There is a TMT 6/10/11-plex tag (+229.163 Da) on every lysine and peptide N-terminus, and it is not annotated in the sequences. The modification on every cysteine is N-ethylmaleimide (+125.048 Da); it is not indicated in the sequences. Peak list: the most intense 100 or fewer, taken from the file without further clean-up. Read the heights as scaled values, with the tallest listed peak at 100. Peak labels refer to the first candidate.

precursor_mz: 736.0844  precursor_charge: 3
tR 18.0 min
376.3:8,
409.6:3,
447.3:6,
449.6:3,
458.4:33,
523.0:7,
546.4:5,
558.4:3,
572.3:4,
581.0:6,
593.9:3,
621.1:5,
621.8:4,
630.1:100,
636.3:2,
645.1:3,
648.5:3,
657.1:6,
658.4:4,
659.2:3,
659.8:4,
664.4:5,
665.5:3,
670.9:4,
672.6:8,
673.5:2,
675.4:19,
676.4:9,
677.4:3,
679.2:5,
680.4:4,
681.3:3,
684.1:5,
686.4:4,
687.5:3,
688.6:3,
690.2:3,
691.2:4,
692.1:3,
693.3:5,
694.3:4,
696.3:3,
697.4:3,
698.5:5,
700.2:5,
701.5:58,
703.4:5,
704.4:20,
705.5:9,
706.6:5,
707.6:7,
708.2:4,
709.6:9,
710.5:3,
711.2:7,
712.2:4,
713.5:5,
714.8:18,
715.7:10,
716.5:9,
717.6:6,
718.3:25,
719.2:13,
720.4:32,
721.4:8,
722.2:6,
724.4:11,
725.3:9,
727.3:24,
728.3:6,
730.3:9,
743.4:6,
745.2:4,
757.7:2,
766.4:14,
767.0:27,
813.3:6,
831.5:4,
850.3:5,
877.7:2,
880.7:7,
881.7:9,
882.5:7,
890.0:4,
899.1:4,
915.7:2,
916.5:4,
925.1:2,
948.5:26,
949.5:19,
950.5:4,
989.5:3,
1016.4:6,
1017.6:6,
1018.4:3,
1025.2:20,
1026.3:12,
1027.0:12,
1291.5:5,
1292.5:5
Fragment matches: 630.1 b7^2+; 458.4 b4^2+; 948.5 y7; 949.5 y7 M+1; 675.4 y4; 766.4 b10^2+; 676.4 y4 M+1; 730.3 precursor-18^3+; 376.3 y1; 447.3 y2; 743.4 b2; 546.4 y3; 915.7 b4
ID: RKGDEVDGTDEVAK (99%)
PTMs: only the fixed ones
Chemical formula: C85[13C]12H163N22[15N]3O32
Monoisotopic mass: 2205.2210 Da
Intensity explained: 29%
Backbone bonds with an ion: 7 of 13
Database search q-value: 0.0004
Taxon: Mus musculus
Neutral mass: 2205.231 Da

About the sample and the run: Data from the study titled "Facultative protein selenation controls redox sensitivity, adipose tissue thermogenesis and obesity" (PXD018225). Sample source (organism): Mus musculus. Protein cleavage by trypsin. Acquisition: CID on LTQ Orbitrap Velos. Expect fragment mass errors of up to 0.5 m/z.